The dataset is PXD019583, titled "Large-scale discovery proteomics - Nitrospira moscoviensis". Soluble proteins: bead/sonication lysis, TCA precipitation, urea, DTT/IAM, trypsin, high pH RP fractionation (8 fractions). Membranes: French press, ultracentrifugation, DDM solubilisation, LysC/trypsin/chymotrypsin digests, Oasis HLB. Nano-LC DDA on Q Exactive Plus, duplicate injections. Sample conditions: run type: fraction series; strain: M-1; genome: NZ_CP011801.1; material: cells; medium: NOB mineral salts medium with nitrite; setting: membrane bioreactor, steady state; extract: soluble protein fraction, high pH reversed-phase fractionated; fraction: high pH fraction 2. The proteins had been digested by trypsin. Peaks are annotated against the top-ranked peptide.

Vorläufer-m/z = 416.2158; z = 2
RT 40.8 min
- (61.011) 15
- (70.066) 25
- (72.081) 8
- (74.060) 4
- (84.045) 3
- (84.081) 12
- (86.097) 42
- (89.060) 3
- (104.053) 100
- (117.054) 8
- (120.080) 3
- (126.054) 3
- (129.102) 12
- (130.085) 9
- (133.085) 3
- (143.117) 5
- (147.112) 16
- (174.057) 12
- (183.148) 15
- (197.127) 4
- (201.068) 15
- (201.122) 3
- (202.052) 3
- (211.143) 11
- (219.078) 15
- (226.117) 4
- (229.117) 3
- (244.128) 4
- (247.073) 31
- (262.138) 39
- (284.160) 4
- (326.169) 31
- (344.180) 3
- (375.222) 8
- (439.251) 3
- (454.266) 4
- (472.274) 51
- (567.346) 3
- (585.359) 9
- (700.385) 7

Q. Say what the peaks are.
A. 147.112 = y1 +K, 262.138 = y2 +D, 375.222 = y3 +L, 472.274 = y4 +P, 585.359 = y5 +L, 700.385 = y6 +D, 247.073 = b2 +MD, 129.102 = y1-H2O, 130.085 = y1-NH3, 244.128 = y2-H2O, 454.266 = y4-H2O, 567.346 = y5-H2O, 219.078 = a2, 183.148 = int. LP-CO, 201.122 = int. DL-CO, 211.143 = int. LP, 229.117 = int. DL, 326.169 = int. DLP, 439.251 = int. DLPL, 70.066 = imm(P), 84.081 = imm(K-NH3), 86.097 = imm(L/I), 104.053 = imm(M)

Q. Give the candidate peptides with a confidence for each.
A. MDLPLDK
Posterior probability: 99%

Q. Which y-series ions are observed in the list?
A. y1, y2, y3, y4, y5 and y6.

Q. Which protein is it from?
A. RNA polymerase sigma factor SigA (rpoD, A0A0K2G9K6), residues 478 to 484.